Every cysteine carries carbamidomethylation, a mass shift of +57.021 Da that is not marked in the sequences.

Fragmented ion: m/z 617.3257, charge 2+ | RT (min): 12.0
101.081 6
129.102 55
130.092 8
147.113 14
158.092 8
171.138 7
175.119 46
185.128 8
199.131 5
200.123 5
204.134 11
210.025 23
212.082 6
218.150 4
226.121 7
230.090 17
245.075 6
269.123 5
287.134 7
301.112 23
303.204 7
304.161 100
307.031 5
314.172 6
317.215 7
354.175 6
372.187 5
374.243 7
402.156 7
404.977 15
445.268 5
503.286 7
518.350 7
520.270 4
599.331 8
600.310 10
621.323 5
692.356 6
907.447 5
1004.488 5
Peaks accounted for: 147.113 y1, 218.150 y2, 520.270 y5, 621.323 y6, 692.356 y7, 907.447 y9, 1004.488 y10, 129.102 y1-18
Matches:
#1 KTPSQATSSQAK, probability 90%
PTMs: none; Chemical formula: C50H88N16O20; Monoisotopic mass: 1232.6361 Da; Mass error: +0.6 ppm; Intensity explained: 20%; Cleavages seen: 7 of 11; From protein: Membrane-bound acylglycerophosphatidylinositol O-acyltransferase MBOAT7 (Mboat7, Q8CHK3); Species: Mus musculus; Precursor neutral mass: 1232.637 Da; Stretches of unproven order: K1-T2, S4-Q5, S8-Q10

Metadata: The biological source of the sample is Mus musculus. The study asks how aging changes the amount and protein cargo of extracellular vesicles in the mouse brain. EV fractions were isolated from hemibrains of 4-, 12- and 22-month-old mice (6 per age, both sexes) and profiled by label-free proteomics. The digesting enzyme was trypsin. Which instrument? Q Exactive HF.